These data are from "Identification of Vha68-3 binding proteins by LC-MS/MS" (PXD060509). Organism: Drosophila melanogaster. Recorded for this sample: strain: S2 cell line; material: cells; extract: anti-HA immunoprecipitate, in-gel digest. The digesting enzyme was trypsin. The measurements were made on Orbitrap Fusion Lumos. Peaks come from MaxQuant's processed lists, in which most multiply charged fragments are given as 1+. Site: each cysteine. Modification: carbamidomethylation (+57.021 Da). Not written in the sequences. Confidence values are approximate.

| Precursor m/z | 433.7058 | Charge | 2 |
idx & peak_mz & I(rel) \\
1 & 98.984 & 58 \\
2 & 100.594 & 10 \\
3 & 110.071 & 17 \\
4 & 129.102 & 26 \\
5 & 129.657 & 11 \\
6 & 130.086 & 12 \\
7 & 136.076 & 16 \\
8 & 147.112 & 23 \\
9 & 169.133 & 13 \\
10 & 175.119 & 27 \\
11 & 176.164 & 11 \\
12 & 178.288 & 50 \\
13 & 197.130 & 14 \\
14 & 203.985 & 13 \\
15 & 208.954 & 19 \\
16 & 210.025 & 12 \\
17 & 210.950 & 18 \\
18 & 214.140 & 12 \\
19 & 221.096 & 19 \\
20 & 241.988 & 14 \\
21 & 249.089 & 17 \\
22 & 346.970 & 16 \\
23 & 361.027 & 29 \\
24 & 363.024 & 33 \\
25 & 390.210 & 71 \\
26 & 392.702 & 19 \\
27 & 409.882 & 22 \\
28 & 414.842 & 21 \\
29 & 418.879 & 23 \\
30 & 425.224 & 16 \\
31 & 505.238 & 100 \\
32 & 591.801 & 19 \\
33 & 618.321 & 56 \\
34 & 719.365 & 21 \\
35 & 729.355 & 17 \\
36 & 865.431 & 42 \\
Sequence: M(+15.99)TIDGASR (high)
Mods: oxidation on M1; Theoretical neutral mass: 865.3964 Da; Bond coverage: 5 of 7; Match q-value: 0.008; Measured neutral mass: 865.397 Da; Stretches of unproven order: G5-S7
Identified fragments: 175.119 y1+ +R; 390.210 y4+ +GAS; 505.238 y5+ +D; 618.321 y6+ +I; 719.365 y7+ +T; 249.089 b2+ +M(+15.99)T; 221.096 a2+